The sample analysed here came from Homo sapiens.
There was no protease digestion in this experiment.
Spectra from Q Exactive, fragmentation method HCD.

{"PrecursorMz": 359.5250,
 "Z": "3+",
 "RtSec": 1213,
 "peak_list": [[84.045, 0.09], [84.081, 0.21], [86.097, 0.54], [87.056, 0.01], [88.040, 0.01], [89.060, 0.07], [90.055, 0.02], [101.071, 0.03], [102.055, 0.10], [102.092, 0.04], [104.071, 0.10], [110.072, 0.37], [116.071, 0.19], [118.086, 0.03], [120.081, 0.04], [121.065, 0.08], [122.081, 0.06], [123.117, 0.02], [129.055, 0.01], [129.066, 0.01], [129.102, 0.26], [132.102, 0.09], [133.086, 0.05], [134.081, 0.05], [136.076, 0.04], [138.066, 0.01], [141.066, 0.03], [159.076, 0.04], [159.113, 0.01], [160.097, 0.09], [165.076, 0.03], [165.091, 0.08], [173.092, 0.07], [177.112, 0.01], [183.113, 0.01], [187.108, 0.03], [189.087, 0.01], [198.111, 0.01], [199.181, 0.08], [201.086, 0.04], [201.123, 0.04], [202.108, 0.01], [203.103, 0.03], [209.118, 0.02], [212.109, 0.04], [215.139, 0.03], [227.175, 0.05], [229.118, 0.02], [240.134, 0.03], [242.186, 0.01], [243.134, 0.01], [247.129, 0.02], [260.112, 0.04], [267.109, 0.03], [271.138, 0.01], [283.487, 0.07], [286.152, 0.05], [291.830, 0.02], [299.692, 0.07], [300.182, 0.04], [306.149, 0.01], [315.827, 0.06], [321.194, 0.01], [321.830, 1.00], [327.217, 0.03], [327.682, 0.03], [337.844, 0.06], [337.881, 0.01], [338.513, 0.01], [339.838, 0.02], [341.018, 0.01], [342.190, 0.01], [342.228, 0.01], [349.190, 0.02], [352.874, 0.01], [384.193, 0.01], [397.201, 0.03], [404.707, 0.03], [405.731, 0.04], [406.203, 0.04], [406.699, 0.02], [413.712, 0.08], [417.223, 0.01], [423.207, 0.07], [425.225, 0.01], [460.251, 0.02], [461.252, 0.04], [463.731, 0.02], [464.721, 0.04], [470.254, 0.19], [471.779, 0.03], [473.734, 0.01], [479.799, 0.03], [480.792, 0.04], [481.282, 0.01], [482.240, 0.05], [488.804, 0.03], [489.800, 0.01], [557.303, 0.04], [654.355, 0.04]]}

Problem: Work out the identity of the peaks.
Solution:
y1 +I	132.102
y2 +D	247.129
y4 +GR	460.251
y5 +P	557.303
y6 +P	654.355
y6^2+	327.682
y7^2+ +R	405.731
y8^2+ +E	470.254
b2 +HE	267.109
b3 +R	423.207
b3^2+	212.109
y2-H2O	229.118
y8-H2O^2+	461.252
b3-H2O^2+	203.103
b8-NH3^2+	464.721
imm(E-H2O)	84.045
imm(L/I)	86.097
imm(D)	88.040
imm(E)	102.055
imm(H)	110.072

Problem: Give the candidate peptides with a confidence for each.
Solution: HERPPGRDI
Probability correct: 99%

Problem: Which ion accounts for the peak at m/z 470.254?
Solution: That peak, m/z 470.254, is y8^2+: the last 8 residues (ERPPGRDI), charge 2+.

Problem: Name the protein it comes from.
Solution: Apoptosis-stimulating of p53 protein 2 (TP53BP2, Q13625), residues 82 to 90.

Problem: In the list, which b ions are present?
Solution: b2 and b3.